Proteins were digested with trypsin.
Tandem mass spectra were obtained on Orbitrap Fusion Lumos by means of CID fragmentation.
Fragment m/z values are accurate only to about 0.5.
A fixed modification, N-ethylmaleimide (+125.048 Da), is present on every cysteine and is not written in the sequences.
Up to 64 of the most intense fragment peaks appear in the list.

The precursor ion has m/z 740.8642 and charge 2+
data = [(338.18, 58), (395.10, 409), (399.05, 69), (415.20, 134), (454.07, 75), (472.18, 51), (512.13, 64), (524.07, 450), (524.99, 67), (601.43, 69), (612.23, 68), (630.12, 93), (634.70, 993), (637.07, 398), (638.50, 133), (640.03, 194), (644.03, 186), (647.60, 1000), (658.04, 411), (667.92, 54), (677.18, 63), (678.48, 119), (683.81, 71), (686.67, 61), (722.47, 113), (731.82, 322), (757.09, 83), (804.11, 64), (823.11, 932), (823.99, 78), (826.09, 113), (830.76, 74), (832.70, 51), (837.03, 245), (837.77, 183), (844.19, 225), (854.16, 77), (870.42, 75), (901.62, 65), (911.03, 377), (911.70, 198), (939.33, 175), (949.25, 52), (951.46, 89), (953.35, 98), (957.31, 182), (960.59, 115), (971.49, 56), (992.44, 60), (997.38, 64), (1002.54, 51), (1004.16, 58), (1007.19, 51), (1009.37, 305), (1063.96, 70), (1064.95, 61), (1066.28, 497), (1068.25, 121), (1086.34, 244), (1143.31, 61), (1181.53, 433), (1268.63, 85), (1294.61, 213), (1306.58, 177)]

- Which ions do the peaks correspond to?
  338.18 [y2], 395.10 [y3], 524.07 [y4], 637.07 [y5], 823.11 [y6], 1009.37 [y7], 1066.28 [y8], 1181.53 [y9], 1294.61 [y10], 647.60 [y10^2], 415.20 [b4], 472.18 [b5], 658.04 [b6], 844.19 [b7], 957.31 [b8], 1086.34 [b9], 1143.31 [b10], 1306.58 [b11], 992.44 [y7-17], 454.07 [b5-18], 640.03 [b6-18], 826.09 [b7-18], 939.33 [b8-18], 1068.25 [b9-18], 630.12 [a6], 731.82 [parent-18^2], 524.99 [y4 M+1], 823.99 [y6 M+1]

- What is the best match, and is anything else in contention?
  1) SVLDGWWLEGYR	secure

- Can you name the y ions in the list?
  y2, y3, y4, y5, y6, y7, y8, y9 and y10.